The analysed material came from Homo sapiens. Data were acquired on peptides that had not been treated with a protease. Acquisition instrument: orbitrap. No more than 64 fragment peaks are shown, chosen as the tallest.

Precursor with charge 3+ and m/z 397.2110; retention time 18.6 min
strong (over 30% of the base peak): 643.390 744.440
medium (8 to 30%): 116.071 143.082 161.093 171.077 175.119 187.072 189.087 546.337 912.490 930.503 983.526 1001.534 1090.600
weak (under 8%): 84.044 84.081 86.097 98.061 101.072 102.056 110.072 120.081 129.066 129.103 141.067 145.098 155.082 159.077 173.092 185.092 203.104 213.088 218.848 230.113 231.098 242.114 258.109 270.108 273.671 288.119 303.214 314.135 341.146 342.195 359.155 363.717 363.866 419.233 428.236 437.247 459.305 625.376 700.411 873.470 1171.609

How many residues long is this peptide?
Its length is 12 residues.

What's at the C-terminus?
Residue: arginine (R).

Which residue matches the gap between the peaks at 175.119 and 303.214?
Here the gap is 128.095, a match for lysine (K) with its residue mass of 128.095.

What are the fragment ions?
- y(6), 643.390
- y(7), 744.440
- a(2), 161.093
- y(9), 930.503
- y(10), 1001.534
- b(2)-H2O, 171.077
- b(2), 189.087
- y(5), 546.337
- int GE, 187.072
- y(9)-H2O, 912.490
- y(1), 175.119
- y(10)-H2O, 983.526
- int AG, 129.066
- int AGE, 258.109
- y(7)-H2O²⁺, 363.717
- y(4), 459.305
- b(3)-H2O, 242.114
- int GET, 288.119
- E immonium, 102.056
- int TA-CO, 145.098
- y(8)-H2O²⁺, 428.236
- int TAGE, 359.155
- int ET-H2O, 213.088
- int GE-CO, 159.077
- int PS, 185.092
- int ET, 231.098
- E-H2O immonium, 84.044
- int TA-H2O, 155.082
- int AG-CO, 101.072
- int GET-H2O, 270.108
- y(2), 303.214
- int TA, 173.092
- K-NH3 immonium, 84.081
- int TAG, 230.113
- y(5)²⁺, 273.671
- y(8)²⁺, 437.247
- int ET-CO, 203.104
- y(8), 873.470
- y(6)-H2O, 625.376

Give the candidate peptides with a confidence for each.
1) STAGETPSGVKR (99%)

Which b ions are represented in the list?
b2.

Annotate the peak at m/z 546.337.
You are looking at y(5) at m/z 546.337, which corresponds to the last 5 residues (SGVKR), charge 1+.

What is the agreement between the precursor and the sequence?
Against the calculated m/z of 397.2106, the error is +1.1 ppm.

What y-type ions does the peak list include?
y1, y2, y4, y5, y6, y7, y8, y9 and y10.